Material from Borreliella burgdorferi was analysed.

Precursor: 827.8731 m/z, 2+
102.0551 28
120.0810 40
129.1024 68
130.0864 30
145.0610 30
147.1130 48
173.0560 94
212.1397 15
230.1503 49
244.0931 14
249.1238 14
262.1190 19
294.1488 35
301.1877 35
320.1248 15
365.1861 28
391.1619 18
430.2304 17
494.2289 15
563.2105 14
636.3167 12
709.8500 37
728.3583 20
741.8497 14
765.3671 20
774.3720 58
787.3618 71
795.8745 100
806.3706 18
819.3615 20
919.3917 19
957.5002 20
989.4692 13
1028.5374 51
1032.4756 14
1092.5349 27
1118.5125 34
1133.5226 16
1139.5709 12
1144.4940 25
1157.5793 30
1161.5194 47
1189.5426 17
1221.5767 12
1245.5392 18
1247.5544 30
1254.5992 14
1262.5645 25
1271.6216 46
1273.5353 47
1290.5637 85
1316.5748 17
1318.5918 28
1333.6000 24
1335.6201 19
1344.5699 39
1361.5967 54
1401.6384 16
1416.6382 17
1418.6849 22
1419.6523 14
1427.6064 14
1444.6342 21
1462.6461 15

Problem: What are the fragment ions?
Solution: 147.1130 (y1); 294.1488 (y2); 365.1861 (y3); 494.2289 (y4); 1092.5349 (y9); 1221.5767 (y10); 563.2105 (b4); 919.3917 (b7); 1032.4756 (b8); 1161.5194 (b9); 1290.5637 (b10); 1361.5967 (b11); 129.1024 (y1-18); 130.0864 (y1-17); 230.1503 (y2-64); 301.1877 (y3-64); 430.2304 (y4-64); 957.5002 (y8-64); 1028.5374 (y9-64); 1157.5793 (y10-64); 1318.5918 (y11-18); 1144.4940 (b9-17); 1273.5353 (b10-17); 1344.5699 (b11-17); 1444.6342 (b12-64); 1133.5226 (a9); 1262.5645 (a10); 1333.6000 (a11); 795.8745 (parent-64^2); 819.3615 (parent-17^2); 102.0551 (Imm-E); 120.0810 (Imm-F)

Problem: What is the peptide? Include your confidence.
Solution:
* [Acetyl]-EFN[Deamidated]EAERLEEAM[Oxidation]K - 0.90

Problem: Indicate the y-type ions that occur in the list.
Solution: y1, y2, y3, y4, y9 and y10.

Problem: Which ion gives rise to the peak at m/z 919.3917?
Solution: m/z 919.3917, ion b7, the first 7 residues (EFNEAER), charge 1+.